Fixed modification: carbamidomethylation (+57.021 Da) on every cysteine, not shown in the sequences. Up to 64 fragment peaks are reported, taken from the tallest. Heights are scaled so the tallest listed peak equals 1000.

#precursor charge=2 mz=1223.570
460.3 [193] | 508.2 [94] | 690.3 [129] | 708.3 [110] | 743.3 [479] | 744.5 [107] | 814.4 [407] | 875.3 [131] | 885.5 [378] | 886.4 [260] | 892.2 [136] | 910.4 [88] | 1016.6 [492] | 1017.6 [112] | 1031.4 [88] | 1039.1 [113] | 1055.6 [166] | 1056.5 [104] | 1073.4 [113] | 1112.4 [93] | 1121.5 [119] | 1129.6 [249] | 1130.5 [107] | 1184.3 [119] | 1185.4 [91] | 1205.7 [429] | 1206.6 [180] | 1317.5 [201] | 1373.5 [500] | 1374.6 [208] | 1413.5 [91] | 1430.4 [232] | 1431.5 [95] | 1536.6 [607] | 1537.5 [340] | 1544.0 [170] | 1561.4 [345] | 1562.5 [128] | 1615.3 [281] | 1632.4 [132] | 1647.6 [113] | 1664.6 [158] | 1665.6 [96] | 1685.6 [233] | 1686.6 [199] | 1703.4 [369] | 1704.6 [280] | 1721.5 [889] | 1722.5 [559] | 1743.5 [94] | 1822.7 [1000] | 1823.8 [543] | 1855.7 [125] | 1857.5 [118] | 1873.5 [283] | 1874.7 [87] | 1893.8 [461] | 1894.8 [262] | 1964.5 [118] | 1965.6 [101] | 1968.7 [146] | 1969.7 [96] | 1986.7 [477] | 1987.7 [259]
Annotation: 1822.7 y17 | 1721.5 y16 | 1536.6 y14 | 1722.5 y16 iso1 | 1823.8 y17 iso1 | 1373.5 y13 | 1016.6 y10 | 743.3 y7 | 1986.7 b19 | 1893.8 y18 | 814.4 y8 | 885.5 y9 | 1703.4 b16 | 1561.4 b14 | 1537.5 y14 iso1 | 1873.5 b18 | 1704.6 b16 iso1 | 1894.8 y18 iso1 | 886.4 y9 iso1 | 1987.7 b19 iso1 | 1129.6 y11 | 1685.6 b16-H2O | 1430.4 b13 | 1374.6 y13 iso1 | 1317.5 b12 | 460.3 y4 | 1664.6 y15 | 1968.7 b19-H2O | 892.2 b9-H2O | 1632.4 b15 | 1562.5 b14 iso1 | 1855.7 b18-H2O | 1121.5 y21 2+ | 1184.3 b11-H2O | 1073.4 b10 | 1647.6 y15-NH3 | 1017.6 y10 iso1 | 744.5 y7 iso1 | 1130.5 y11 iso1 | 1665.6 y15 iso1 | 1431.5 b13 iso1 | 1743.5 b17-NH3 | 1112.4 y11-NH3 or y21-H2O 2+ | 1185.4 b11-H2O iso1 | 1413.5 b13-NH3 | 910.4 b9 | 1874.7 b18 iso1
Plausible peptides:
#1 FGYNAATGQYEDLMAAGIIDPTK	very high, 99%
Modifications: none
Elemental formula: C109H164N26O36S
Matched intensity: 83%
Neutral mass: 2445.125 Da
Stretches of unproven order: F1-G2, Y3-A5, E11-D12, G17-I18, D20-K23

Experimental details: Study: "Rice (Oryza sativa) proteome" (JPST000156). Species sampled: Oryza sativa. Conditions of this sample: material: undifferentiated cultured cells; extract: tryptic digest; fraction: IEF fraction 1. The protease used was trypsin. Which instrument? LTQ Orbitrap. Fragment tolerance: 0.5 m/z.